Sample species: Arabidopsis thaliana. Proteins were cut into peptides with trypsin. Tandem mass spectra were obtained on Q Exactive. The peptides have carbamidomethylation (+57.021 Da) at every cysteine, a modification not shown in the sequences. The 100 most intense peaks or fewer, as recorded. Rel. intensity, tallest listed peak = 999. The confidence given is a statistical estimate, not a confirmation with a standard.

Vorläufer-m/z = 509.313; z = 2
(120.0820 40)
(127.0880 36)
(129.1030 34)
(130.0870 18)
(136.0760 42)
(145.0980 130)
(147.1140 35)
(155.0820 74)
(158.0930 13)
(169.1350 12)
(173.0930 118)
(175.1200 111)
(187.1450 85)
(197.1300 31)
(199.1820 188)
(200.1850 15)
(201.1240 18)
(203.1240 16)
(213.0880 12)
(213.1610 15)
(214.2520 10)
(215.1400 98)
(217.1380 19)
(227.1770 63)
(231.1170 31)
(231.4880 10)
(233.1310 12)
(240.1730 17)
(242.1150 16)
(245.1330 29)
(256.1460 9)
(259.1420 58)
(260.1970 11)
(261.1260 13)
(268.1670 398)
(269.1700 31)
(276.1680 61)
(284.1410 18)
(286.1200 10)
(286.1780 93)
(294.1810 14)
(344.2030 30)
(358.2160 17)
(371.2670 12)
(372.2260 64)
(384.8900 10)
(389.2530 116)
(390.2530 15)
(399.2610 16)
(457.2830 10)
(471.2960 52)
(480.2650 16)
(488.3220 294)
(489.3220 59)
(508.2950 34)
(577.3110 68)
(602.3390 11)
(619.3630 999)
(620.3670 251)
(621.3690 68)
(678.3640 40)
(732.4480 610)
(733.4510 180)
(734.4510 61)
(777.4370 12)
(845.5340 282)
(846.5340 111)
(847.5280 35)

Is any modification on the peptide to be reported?
None.

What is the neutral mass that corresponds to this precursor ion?
Take the m/z, subtract 1.00728, multiply what remains by 2, and you get 1016.611 Da.

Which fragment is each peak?
175.1200 (y1); 276.1680 (y2); 389.2530 (y3); 488.3220 (y4); 619.3630 (y5); 732.4480 (y6); 845.5340 (y7); 173.0930 (b2); 286.1780 (b3); 399.2610 (b4); 158.0930 (y1-NH3); 259.1420 (y2-NH3); 372.2260 (y3-NH3); 471.2960 (y4-NH3); 602.3390 (y5-NH3); 358.2160 (y6-NH3++); 155.0820 (b2-H2O); 268.1670 (b3-H2O); 145.0980 (a2); 371.2670 (a4); 187.1450 (int TL-CO); 197.1300 (int TL-H2O); 199.1820 (int LI-CO); 203.1240 (int MV-CO); 213.1610 (int VL); 215.1400 (int TL); 217.1380 (int IM-CO); 227.1770 (int LI); 231.1170 (int MV); 245.1330 (int IM); 344.2030 (int IMV); 200.1850 (int LI-CO M+1); 269.1700 (b3-H2O M+1); 390.2530 (y3 M+1); 489.3220 (y4 M+1); 620.3670 (y5 M+1); 621.3690 (y5 M+2); 733.4510 (y6 M+1); 734.4510 (y6 M+2); 846.5340 (y7 M+1)

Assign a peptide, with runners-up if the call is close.
ATLIMVLTR (secure, 99%)

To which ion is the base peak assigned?
The ion observed at m/z 619.3630 is y5. It represents the last 5 residues (MVLTR), charge 1+.

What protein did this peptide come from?
Pyruvate kinase (AXX17_At5g55530, A0A178UH02), residues 383 to 391.

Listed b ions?
b2, b3 and b4.

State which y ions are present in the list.
y1, y2, y3, y4, y5, y6 and y7.